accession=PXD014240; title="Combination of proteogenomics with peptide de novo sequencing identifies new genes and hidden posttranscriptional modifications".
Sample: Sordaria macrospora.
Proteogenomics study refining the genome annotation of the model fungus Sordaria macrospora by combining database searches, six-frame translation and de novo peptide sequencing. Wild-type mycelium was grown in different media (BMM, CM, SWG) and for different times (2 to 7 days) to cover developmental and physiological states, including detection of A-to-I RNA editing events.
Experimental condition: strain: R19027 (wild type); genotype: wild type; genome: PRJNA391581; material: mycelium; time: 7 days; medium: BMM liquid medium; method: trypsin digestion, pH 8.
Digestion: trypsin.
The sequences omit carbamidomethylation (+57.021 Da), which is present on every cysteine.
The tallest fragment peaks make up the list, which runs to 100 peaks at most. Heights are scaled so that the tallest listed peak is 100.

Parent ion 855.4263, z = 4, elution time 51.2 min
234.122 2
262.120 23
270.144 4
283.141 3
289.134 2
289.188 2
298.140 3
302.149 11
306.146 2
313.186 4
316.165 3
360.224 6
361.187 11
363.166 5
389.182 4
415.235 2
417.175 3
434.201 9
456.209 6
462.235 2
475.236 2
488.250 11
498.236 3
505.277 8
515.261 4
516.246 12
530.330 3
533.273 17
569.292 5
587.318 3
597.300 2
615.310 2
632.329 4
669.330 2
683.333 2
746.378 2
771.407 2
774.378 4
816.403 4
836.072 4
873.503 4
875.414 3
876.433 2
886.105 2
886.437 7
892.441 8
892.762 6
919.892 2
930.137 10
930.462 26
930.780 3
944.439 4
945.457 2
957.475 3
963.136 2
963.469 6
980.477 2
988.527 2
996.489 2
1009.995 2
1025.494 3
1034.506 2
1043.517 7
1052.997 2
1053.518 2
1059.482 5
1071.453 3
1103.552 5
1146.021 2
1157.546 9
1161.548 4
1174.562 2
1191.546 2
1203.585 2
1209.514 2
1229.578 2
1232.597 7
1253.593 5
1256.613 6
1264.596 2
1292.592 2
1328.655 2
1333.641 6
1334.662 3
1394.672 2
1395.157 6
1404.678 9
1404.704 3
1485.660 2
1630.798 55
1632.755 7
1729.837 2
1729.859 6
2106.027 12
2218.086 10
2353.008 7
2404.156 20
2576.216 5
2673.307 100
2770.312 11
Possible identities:
1. ATFNVVNPATGEISCKVPEATEDDTNKAVAAAK, high
Formula: C145H236N40O53S
Calculated mass: 3417.6722 Da
Intensity explained: 59%
Bonds covered: 19 of 32
Source protein: aldehyde dehydrogenase (NAD(+)) (SMACR_03900, A0A8S8ZNS5)
Protein positions: 29-61
Observed mass: 3417.676 Da
Order not fixed by the main ion series: A1-N4, A9-T10, G11-E12, S14-K16, P18-E19, T25-K27, A28-V29, A31-K33
Assigned peaks:
m/z 270.144: int. PAT
m/z 283.141: int. NPA
m/z 289.134: int. CK
m/z 289.188: y3
m/z 298.140: int. PEA
m/z 302.149: b3-H2O
m/z 313.186: int. NVV
m/z 360.224: y4
m/z 361.187: int. FNV
m/z 363.166: int. TFN
m/z 417.175: b4-NH3
m/z 434.201: b4
m/z 456.209: int. PATGE
m/z 462.235: int. TFNV
m/z 505.277: a5
m/z 515.261: b5-H2O
m/z 516.246: b5-NH3
m/z 530.330: y6
m/z 533.273: b5
m/z 569.292: int. PATGEI
m/z 615.310: b6-NH3
m/z 632.329: b6
m/z 746.378: b7
m/z 873.503: y9
m/z 886.437: b17-NH3++
m/z 988.527: y10
m/z 1034.506: b20-H2O++
m/z 1043.517: b20++
m/z 1052.997: y20++
m/z 1103.552: y11
m/z 1232.597: y12
m/z 1264.596: b24-H2O++
m/z 1328.655: y26-NH3++
m/z 1333.641: y13
m/z 1404.704: y14
m/z 1630.798: y16
m/z 1729.859: y17
m/z 2218.086: y21
m/z 2404.156: y23
m/z 2576.216: y25
m/z 2673.307: y26
m/z 2770.312: y27-NH3